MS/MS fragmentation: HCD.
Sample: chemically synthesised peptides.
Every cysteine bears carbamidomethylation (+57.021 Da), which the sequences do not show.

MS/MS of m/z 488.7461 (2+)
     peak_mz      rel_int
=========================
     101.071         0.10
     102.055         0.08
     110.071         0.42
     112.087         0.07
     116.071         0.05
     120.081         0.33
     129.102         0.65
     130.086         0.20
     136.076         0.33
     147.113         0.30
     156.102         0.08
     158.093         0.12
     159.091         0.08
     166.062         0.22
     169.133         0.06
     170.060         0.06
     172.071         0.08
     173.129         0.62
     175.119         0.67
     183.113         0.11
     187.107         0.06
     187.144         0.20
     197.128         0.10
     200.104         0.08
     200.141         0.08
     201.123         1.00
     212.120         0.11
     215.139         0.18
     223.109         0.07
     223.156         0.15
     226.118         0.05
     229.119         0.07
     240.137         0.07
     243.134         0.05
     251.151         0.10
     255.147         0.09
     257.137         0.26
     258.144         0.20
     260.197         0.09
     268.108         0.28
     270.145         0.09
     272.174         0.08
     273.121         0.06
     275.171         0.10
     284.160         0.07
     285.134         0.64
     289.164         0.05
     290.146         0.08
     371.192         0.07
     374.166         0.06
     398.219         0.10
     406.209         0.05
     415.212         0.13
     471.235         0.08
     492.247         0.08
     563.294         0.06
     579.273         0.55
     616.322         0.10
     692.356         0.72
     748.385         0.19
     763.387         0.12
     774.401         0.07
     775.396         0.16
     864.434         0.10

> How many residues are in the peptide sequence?
Number of residues: 8.

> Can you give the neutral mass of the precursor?
Taking the proton mass 1.00728 off the m/z and then multiplying by 2 gives 975.478 Da.

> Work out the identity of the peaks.
175.119 = y(1)+ +R, 290.146 = y(2)+ +D, 579.273 = y(5)+ +STT, 692.356 = y(6)+ +L, 415.212 = y(7)++ +H, 285.134 = b(2)+ +FH, 398.219 = b(3)+ +L, 158.093 = y(1)-NH3+, 273.121 = y(2)-NH3+, 374.166 = y(3)-NH3+, 406.209 = y(7)-H2O++, 257.137 = a(2)+, 110.071 = imm H, 112.087 = imm R-NH3, 120.081 = imm F

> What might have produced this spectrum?
FHLSTTDR - 0.99